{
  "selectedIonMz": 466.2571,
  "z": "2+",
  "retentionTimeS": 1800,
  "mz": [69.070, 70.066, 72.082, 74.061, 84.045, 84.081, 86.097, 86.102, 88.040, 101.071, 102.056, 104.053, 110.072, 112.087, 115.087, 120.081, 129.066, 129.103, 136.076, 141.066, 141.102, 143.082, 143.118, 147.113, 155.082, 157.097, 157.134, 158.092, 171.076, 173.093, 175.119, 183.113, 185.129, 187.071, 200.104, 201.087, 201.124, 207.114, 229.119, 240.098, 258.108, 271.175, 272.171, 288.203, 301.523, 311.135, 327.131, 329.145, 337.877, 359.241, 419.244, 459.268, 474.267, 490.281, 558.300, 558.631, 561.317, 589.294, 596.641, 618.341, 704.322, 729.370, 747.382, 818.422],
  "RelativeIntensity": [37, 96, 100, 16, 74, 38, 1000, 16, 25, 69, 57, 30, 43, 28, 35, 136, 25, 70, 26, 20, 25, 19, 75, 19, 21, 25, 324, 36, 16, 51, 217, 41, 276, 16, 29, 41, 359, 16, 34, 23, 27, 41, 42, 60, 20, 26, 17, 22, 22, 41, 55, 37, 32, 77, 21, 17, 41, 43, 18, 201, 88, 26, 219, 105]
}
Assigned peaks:
175.119: y1 +R
288.203: y2 +I
419.244: y3 +M
490.281: y4 +A
561.317: y5 +A
618.341: y6 +G
747.382: y7 +E
818.422: y8 +A
185.129: b2 +IA
158.092: y1-NH3
271.175: y2-NH3
729.370: y7-H2O
157.134: a2
101.071: internal GA-CO
115.087: internal AA-CO
129.066: internal GA
143.082: internal AA
173.093: internal AE-CO
187.071: internal EG
200.104: internal GAA
201.087: internal AE
240.098: internal AEG-H2O
258.108: internal AEG
329.145: internal AEGA
84.045: E-H2O immonium
86.097: L/I immonium
102.056: E immonium
104.053: M immonium
112.087: R-NH3 immonium
Proposed sequence: IAEGAAMIR 0.99
Calculated mass: 930.4957 Da | Precursor mass error: +4.2 ppm | Intensity explained: 66% | Bonds covered: 8 of 8 | Order taken from the database: none
Further peaks fit a co-eluting peptide: DLDDDALR (2+), giving b2 229.119, y3 359.241, y4 474.267, y5 589.294, y6 704.322

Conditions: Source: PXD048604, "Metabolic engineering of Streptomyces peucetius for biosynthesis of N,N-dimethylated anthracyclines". Species sampled: Streptomyces peucetius subsp. caesius. Proteolytic enzyme: trypsin. Mass spectrometer: Q Exactive HF. Fragmentation method: HCD.